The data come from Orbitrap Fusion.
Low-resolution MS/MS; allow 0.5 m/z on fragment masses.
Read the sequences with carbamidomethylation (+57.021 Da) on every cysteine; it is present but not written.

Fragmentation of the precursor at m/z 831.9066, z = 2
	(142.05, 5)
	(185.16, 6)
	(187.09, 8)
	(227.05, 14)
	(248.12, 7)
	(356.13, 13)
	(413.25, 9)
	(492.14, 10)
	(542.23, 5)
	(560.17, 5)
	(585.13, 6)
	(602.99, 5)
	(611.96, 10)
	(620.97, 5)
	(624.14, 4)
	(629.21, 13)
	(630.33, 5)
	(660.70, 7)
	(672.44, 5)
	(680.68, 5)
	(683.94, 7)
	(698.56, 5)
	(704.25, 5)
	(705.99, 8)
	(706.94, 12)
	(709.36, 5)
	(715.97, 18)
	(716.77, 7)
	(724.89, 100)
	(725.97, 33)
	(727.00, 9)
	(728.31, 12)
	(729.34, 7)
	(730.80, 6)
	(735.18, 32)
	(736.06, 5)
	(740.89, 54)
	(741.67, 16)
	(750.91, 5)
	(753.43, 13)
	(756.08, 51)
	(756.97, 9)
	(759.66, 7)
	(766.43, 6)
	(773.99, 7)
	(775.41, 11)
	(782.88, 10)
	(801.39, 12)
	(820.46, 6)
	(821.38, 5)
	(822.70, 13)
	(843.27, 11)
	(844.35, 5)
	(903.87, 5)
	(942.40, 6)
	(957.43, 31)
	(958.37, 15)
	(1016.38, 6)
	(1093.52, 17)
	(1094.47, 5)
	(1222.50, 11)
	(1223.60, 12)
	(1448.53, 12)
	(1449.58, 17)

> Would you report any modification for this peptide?
Yes. On the peptide: a heavy SILAC label on K6 and a heavy SILAC label on R14.

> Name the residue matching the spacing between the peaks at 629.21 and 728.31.
That is a gap of 99.10, so it matches valine (V) (residue mass 99.07).

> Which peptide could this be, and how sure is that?
- LTPEEK(+8.01)NDVSENNR(+10.01) (confidence 99%)

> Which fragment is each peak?
m/z 185.16: y1+
m/z 629.21: y5+
m/z 728.31: y6+
m/z 843.27: y7+
m/z 957.43: y8+
m/z 1093.52: y9+
m/z 1222.50: y10+
m/z 611.96: y10++
m/z 1448.53: y12+
m/z 724.89: y12++
m/z 775.41: y13++
m/z 820.46: b7+
m/z 715.97: y12-H2O++
m/z 766.43: y13-H2O++
m/z 1016.38: b9-H2O+
m/z 187.09: a2+
m/z 822.70: prec-H2O++
m/z 630.33: y5+ isotope
m/z 729.34: y6+ isotope
m/z 844.35: y7+ isotope
m/z 958.37: y8+ isotope
m/z 1094.47: y9+ isotope